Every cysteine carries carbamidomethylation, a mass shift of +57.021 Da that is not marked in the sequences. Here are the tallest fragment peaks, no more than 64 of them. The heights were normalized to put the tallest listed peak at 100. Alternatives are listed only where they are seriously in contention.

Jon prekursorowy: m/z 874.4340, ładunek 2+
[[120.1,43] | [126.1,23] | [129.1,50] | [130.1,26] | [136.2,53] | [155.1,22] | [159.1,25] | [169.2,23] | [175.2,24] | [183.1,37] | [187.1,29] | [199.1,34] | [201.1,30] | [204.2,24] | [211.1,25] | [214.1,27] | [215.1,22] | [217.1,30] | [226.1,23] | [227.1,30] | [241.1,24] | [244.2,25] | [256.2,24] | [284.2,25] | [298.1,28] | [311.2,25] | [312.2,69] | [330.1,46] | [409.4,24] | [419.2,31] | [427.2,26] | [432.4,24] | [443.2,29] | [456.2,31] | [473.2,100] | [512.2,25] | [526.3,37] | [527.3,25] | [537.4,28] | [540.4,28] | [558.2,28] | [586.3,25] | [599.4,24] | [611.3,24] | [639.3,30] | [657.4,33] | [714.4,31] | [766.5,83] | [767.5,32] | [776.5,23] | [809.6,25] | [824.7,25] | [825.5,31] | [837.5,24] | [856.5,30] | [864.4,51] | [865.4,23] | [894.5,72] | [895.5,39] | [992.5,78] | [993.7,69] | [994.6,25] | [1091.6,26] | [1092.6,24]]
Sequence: DTIIDVVGAPLT(+79.97)PNSR 99%
Mods: phosphorylation on T12; Monoisotopic mass: 1746.8553 Da; Share of listed intensity explained: 41%; Bond coverage: 9 of 15; From protein: DNA methyltransferase 1-associated protein 1 (DMAP1, Q9NPF5); Taxon: Homo sapiens; Measured neutral mass: 1746.853 Da; Stretches of unproven order: D1-T2, G8-A9, P10-T12, P13-S15
Fragment ions:
  175.2 y1+
  473.2 y4+
  864.4 y7+
  992.5 y9+
  1091.6 y10+
  217.1 b2+
  330.1 b3+
  443.2 b4+
  558.2 b5+
  657.4 b6+
  244.2 y2-H2O+
  837.5 y8-H3PO4+
  894.5 y9-H3PO4+
  199.1 b2-H2O+
  312.2 b3-H2O+
  540.4 b5-H2O+
  639.3 b6-H2O+
  766.5 y7-H3PO4+ or y14++
  825.5 p-H3PO4++
  895.5 y9-H3PO4+ M+1

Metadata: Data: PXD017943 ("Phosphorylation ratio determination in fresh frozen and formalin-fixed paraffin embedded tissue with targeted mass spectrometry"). Sample origin: Homo sapiens. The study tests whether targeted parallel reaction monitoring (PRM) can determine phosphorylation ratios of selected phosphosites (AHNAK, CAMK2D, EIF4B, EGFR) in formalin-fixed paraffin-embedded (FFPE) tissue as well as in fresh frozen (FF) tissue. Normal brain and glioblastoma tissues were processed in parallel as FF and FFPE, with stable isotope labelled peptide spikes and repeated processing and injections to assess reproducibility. The sample: material: fresh frozen brain tissue; clinical group: normal brain. The peptides were measured on Orbitrap Fusion Lumos. Fragment m/z values are accurate only to about 0.5.